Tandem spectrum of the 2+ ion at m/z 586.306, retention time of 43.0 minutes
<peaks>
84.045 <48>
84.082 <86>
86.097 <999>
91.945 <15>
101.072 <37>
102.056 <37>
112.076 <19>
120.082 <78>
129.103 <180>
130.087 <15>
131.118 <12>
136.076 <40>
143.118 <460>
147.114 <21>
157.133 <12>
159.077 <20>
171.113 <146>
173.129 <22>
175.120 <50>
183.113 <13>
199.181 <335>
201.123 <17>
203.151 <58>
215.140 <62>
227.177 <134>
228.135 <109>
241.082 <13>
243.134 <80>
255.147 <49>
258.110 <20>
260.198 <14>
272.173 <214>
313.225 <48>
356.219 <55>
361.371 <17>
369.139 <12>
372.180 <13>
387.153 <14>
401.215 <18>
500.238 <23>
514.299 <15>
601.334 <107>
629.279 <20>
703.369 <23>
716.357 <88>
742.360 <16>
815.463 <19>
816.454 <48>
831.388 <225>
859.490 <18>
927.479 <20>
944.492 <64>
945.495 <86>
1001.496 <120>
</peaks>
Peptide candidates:
#1 GLGIDDSLEPR, high
Formula: C49H82N14O19
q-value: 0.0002
Explained peaks: 84.045 Imm-E-H2O | 86.097 Imm-L/I | 102.056 Imm-E | 143.118 a2 | 171.113 b2 | 173.129 int. SL-CO | 175.120 y1 | 183.113 int. SL-H2O | 201.123 int. SL | 215.140 int. LE-CO | 228.135 b3 | 243.134 int. LE | 255.147 y2-NH3 | 272.173 y2 | 401.215 y3 | 514.299 y4 | 601.334 y5 | 716.357 y6 | 831.388 y7 | 1001.496 y9

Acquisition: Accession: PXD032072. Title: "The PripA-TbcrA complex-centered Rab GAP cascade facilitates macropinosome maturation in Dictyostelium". Organism: Dictyostelium discoideum. Peptides were produced with trypsin as the protease. Fragmentation by HCD; spectra measured on Q Exactive.